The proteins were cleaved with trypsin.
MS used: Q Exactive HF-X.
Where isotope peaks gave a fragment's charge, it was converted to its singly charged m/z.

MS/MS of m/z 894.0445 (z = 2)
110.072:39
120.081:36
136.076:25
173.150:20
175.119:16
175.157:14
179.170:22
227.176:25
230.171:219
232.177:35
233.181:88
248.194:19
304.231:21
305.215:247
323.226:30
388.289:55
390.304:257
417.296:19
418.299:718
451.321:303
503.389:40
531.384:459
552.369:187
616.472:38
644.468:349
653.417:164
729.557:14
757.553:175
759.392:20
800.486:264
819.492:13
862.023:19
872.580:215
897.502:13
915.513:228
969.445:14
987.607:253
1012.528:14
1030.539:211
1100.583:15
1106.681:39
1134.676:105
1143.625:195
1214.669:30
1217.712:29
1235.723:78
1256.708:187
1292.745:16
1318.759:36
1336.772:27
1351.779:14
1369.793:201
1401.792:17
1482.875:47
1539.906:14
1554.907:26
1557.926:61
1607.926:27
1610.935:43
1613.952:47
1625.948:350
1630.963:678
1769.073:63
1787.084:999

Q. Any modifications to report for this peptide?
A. The answer is yes: a TMTpro tag on the N-terminus and a TMTpro tag on K10.

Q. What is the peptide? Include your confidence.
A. (tmtpro)-IILLDDFTTK(tmtpro), 0.99

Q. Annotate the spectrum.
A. 120.081: immonium F, 227.176: internal-IL, 305.215: whole tag, 390.304: a1, 418.299: b1, 451.321: y1, 503.389: a2, 531.384: b2, 552.369: y2, 616.472: a3, 644.468: b3, 653.417: y3, 729.557: a4, 757.553: b4, 800.486: y4, 872.580: b5, 897.502: y5-H2O, 915.513: y5, 987.607: b6, 1012.528: y6-H2O, 1030.539: y6, 1106.681: a7, 1134.676: b7, 1143.625: y7, 1217.712: b8-H2O, 1235.723: b8, 1256.708: y8, 1318.759: b9-H2O, 1336.772: b9, 1351.779: y9-H2O, 1369.793: y9, 1787.084: prec

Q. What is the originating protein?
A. Syntaxin-binding protein 3 (STXBP3, A0A9F2QZQ3), residues 37 to 46.

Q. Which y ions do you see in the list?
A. y1, y2, y3, y4, y5, y6, y7, y8 and y9.

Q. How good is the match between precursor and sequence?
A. The expected m/z is 894.0441, making the error +0.4 ppm.